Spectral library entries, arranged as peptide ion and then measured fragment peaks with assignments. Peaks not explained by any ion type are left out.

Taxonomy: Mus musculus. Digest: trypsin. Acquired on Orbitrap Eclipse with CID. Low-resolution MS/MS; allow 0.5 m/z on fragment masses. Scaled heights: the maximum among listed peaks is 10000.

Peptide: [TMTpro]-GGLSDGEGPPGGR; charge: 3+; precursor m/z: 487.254
242.1,3347 = y5++; 270.7,2332 = y6++; 289.2,476 = y3; 335.2,286 = y7++; 363.8,836 = y8++; 386.3,1974 = y4; 396.2,2512 = b6++; 419.2,516 = b2; 421.3,622 = y9++; 451.9,3140 = b7-H2O++
460.8,8311 = b7++; 480.3,870 = b8-H2O++; 483.4,1427 = y5; 532.5,5337 = b3; 540.4,10000 = y6; 619.4,2617 = b4; 669.4,928 = y7; 726.4,380 = y8; 734.4,2939 = b5; 735.4,498 = b5 M+1
791.5,1106 = b6; 920.4,999 = b7; 977.5,1226 = b8
P(correct): 0.99

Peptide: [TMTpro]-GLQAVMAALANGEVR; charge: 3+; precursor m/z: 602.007
274.2,489 = y2; 387.3,1705 = b5++; 403.4,523 = y3; 452.9,2040 = b6++; 460.4,1094 = y4; 488.4,5635 = b7++; 523.9,10000 = b8++; 574.3,3313 = y5; 580.4,5962 = b9++; 615.9,2571 = b10++
628.3,799 = y6-NH3; 645.4,4121 = y6; 665.2,1093 = y13++; 673.0,494 = b11++; 701.5,956 = b12++; 758.5,1970 = y7; 759.4,260 = y7 M+1; 766.2,1277 = b13++; 773.5,797 = b5; 815.4,1366 = b14++
829.6,1236 = y8; 900.5,723 = y9; 904.6,308 = b6; 1031.6,356 = y10; 1046.7,343 = b8
P(correct): 0.99

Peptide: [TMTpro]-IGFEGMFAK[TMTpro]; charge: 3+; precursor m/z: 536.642
335.2,2347 = y3++; 404.8,1373 = b5++; 451.4,9346 = y1; 452.6,213 = y1 M+1; 470.3,2756 = b6++; 522.6,8066 = y2; 543.9,3730 = b7++; 579.5,10000 = b8++; 669.3,1658 = y3; 751.4,364 = b4
808.5,3818 = b5; 809.4,499 = b5 M+1; 939.5,4578 = b6; 940.5,755 = b6 M+1
P(correct): 0.99

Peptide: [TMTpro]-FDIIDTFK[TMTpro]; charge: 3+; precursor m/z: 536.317
299.7,2722 = y2++; 397.2,210 = b4++; 451.3,5005 = y1; 496.4,464 = b6-H2O++; 505.5,10000 = b6++; 520.9,1077 = y6++; 567.3,403 = b2; 578.8,2776 = b7++ or y7++; 598.5,9136 = y2; 910.5,3103 = y5-NH3
911.4,526 = y5-NH3 M+1; 1009.6,2581 = b6; 1010.5,605 = b6 M+1
P(correct): 0.90

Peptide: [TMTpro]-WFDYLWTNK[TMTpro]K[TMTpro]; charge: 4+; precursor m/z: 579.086
429.1,4452 = y5+++; 442.5,2435 = y2++; 451.5,10000 = y1; 499.5,6542 = y3++; 515.4,6374 = b5++; 550.0,9532 = y4++; 608.5,4931 = b6++ or y9+++; 634.4,2403 = y5-NH3++ or y5-H2O++; 643.1,7829 = y5++; 649.9,821 = b7-H2O++
659.1,3430 = b7++; 699.7,523 = y6++; 753.5,1117 = b3; 754.4,324 = b3 M+1; 916.5,4737 = b4; 917.5,1089 = b4 M+1; 1029.6,4527 = b5; 1030.7,969 = b5 M+1
P(correct): 0.99